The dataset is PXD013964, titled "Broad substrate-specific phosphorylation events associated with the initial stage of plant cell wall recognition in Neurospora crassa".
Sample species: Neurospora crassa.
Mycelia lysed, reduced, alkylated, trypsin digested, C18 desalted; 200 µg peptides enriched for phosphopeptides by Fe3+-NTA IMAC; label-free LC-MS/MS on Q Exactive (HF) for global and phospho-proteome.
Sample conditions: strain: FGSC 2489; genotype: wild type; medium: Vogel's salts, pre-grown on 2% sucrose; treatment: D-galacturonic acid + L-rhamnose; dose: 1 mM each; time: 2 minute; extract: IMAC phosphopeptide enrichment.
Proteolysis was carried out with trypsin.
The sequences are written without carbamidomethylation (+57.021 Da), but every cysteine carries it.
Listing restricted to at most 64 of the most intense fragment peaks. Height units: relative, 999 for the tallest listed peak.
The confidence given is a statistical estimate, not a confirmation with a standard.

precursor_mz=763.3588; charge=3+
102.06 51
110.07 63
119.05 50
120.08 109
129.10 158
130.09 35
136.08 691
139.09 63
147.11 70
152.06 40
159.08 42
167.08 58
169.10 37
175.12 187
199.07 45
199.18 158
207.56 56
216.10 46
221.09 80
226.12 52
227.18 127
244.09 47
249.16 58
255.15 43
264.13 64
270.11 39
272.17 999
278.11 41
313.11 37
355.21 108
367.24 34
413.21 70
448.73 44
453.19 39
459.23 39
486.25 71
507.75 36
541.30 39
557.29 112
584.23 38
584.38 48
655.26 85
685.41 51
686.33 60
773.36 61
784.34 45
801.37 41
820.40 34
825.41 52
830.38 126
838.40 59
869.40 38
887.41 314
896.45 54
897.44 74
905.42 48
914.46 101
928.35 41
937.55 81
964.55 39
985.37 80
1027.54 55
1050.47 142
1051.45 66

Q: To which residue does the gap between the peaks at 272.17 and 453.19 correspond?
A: Peak-to-peak difference 181.02; matches threonine (T) with phosphorylation, residue mass 181.01.

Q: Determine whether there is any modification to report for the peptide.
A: Yes, the peptide bears phosphorylation on T19.

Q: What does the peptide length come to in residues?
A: 21 residues long.

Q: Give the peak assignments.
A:
y1 +R: 175.12
y2 +P: 272.17
y3 +T(ph): 453.19
y4 +M: 584.23
y5 +A: 655.26
y8 +GSE: 928.35
y9 +G: 985.37
b2 +IL: 227.18
b5 +ANE: 541.30
b9: 914.46
b10 +L: 1027.54
y2-NH3: 255.15
y3-H3PO4: 355.21
y4-H3PO4: 486.25
y5-H3PO4: 557.29
y6-H3PO4: 686.33
y7-H3PO4: 773.36
y8-H3PO4: 830.38
y9-H3PO4: 887.41
y10-H3PO4: 1050.47
b8-H2O: 825.41
b9-H2O: 896.45
b9-NH3: 897.44
a2: 199.18
internal SA: 159.08
internal SQ: 216.10
internal YG: 221.09
internal NE: 244.09
internal YGG: 278.11
imm(E): 102.06
imm(Y): 136.08

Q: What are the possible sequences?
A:
1. ILANESQSALLYGGSEAMT(ph)PR (almost certain)

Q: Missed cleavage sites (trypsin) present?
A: Count: 0.